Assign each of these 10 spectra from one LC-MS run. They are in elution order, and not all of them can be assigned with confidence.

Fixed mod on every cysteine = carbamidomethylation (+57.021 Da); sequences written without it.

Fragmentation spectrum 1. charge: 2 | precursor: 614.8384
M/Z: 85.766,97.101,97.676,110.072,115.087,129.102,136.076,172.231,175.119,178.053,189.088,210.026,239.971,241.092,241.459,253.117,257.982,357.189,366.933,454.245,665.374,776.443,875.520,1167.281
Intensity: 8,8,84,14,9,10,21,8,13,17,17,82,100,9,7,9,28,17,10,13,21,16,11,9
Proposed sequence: no peptide assigned

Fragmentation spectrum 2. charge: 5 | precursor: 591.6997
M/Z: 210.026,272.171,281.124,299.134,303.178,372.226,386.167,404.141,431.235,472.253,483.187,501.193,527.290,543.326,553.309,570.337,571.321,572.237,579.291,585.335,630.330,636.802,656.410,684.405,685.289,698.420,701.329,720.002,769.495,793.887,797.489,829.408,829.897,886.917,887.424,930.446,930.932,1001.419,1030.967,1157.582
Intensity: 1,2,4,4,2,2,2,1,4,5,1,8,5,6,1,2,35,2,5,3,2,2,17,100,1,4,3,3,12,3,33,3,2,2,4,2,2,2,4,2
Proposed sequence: not identified

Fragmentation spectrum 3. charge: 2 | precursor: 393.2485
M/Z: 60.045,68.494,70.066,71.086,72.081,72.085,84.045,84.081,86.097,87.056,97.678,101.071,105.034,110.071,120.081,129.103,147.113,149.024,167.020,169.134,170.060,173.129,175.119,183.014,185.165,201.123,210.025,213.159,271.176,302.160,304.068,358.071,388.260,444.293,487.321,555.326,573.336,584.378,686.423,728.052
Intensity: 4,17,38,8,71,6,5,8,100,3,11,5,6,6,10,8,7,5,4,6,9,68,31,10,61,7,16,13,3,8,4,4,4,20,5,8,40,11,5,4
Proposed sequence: VIEGVLR, medium
Annotated peaks: 72.081 (immonium V), 84.045 (immonium E-H2O), 86.097 (immonium L/I), 175.119 (y1), 185.165 (a2), 213.159 (b2), 271.176 (y2-NH3), 444.293 (y4), 555.326 (y5-H2O), 573.336 (y5), 686.423 (y6)

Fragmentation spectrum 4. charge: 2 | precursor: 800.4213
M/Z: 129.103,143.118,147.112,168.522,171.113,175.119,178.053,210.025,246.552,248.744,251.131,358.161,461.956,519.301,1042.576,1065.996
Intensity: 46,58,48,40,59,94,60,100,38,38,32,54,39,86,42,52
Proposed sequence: IEDVTPIPTDSTRR, fairly high
PTMs: none
Matched intensity: 31%
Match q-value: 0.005
Annotated peaks: 175.119 (y1), 358.161 (b3), 519.301 (y4), 1042.576 (y9)

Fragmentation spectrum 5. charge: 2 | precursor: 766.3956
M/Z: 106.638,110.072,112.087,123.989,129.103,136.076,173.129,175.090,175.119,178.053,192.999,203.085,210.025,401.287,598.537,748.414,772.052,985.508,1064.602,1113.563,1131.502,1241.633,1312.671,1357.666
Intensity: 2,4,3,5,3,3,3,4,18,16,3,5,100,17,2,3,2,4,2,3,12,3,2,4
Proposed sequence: MAAGAQGLRCDLLR, low
Annotated peaks: 112.087 (immonium R-NH3), 175.090 (a2), 175.119 (y1), 203.085 (b2), 401.287 (y3), 1131.502 (b11), 1241.633 (y11-NH3), 1312.671 (y12-NH3), 1357.666 (b13)

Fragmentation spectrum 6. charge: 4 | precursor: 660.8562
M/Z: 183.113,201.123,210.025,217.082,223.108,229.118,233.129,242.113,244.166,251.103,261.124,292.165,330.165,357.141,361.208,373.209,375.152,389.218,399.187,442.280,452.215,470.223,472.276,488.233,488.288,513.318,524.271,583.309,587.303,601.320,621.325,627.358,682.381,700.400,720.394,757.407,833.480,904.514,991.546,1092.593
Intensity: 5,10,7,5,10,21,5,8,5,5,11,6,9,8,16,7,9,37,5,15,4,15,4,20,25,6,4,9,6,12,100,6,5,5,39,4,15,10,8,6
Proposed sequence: none found

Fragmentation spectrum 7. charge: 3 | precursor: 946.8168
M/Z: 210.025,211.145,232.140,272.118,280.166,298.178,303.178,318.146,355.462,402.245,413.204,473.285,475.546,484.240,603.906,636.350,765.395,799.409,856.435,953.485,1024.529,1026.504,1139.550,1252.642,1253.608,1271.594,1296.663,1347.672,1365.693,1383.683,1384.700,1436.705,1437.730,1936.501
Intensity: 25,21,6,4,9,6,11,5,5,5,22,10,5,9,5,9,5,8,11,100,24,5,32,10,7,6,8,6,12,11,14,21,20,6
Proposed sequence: unknown

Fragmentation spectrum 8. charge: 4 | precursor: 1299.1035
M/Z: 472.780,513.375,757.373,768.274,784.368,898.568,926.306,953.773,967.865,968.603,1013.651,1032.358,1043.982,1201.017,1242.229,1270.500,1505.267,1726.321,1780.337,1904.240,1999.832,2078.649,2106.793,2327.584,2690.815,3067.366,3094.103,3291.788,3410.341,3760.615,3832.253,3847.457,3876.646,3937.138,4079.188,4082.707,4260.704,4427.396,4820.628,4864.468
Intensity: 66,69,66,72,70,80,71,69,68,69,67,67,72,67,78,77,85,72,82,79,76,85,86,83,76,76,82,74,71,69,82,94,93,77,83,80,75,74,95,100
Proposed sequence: not identified

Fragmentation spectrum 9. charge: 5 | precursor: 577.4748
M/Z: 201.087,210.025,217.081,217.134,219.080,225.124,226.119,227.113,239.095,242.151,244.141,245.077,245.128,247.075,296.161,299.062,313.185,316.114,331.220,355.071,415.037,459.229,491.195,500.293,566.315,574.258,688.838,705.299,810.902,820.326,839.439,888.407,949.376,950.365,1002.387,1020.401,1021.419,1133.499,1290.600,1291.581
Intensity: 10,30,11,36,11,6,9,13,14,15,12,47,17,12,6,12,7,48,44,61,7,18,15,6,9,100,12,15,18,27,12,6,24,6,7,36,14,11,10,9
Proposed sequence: no confident match

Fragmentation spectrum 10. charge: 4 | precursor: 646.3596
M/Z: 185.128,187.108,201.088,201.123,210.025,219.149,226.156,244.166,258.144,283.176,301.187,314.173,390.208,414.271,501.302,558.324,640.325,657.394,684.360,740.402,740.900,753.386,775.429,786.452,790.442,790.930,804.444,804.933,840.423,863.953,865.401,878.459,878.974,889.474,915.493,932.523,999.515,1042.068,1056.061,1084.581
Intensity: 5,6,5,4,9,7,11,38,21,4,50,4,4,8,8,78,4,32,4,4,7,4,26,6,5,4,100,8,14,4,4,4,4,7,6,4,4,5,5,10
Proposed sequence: not identified

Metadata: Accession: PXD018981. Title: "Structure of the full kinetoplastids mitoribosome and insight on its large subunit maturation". Species listed for the study: Leishmania tarentolae and Trypanosoma cruzi cruzi. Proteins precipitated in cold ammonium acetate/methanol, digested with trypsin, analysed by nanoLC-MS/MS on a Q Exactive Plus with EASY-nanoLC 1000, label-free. Peptides were generated by digestion with trypsin. Fragmentation type: HCD.